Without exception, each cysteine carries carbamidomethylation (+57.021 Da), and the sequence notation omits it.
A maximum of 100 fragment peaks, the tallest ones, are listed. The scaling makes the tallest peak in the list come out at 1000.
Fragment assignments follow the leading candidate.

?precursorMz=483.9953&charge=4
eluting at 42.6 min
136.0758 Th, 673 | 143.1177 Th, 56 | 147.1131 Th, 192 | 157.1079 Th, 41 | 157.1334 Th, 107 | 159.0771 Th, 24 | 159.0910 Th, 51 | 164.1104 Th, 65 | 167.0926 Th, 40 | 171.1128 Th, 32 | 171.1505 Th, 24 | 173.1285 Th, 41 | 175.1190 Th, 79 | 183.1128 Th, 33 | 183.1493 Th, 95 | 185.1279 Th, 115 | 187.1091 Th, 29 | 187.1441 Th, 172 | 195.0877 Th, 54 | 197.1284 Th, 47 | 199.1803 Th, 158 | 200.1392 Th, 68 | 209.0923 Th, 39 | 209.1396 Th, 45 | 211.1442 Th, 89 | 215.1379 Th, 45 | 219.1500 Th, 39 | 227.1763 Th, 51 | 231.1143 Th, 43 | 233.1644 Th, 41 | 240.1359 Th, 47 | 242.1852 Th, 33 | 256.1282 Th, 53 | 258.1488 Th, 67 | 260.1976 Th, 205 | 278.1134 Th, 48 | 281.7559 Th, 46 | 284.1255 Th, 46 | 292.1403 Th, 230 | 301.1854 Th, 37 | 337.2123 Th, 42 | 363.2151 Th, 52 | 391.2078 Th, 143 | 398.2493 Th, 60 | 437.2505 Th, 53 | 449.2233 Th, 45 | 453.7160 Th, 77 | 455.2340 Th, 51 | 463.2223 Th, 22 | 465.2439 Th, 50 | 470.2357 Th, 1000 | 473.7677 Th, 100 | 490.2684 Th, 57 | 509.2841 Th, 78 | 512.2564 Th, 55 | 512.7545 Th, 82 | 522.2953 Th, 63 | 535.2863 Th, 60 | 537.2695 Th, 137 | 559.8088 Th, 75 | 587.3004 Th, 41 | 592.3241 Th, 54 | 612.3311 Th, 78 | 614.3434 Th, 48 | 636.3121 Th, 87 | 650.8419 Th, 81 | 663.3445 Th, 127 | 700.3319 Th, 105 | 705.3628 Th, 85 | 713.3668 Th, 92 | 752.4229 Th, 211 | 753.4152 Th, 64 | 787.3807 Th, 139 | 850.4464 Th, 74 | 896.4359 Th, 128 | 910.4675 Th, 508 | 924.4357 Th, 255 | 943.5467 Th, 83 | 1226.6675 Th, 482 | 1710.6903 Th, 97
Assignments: 136.0758 imm Y | 147.1131 y1 | 258.1488 y2-H2O | 292.1403 PGH internal | 391.2078 PGHV internal | 453.7160 b8-H2O(2+) | 470.2357 b4 | 512.2564 b9(2+) | 537.2695 y4 | 650.8419 y11(2+) | 700.3319 y5 | 787.3807 b7 | 896.4359 a8 | 910.4675 y7 | 924.4357 b8
Possible identities:
1) RTPDYPGHVPLYNFEK - 0.99
Chemical formula: C90H129N23O25 | Cleavages seen: 8 of 15 | Protein: Ubiquinone biosynthesis protein COQ4, mitochondrial (COQ4, Q5AI44)

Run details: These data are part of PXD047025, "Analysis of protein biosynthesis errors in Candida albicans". This sample is of Candida albicans origin. Conditions of this sample: strain: T0; genotype: wild type; material: cells; medium: YPD; time: exponential phase (OD 1.0-1.5). Digest: trypsin. Instrument of acquisition: Q Exactive.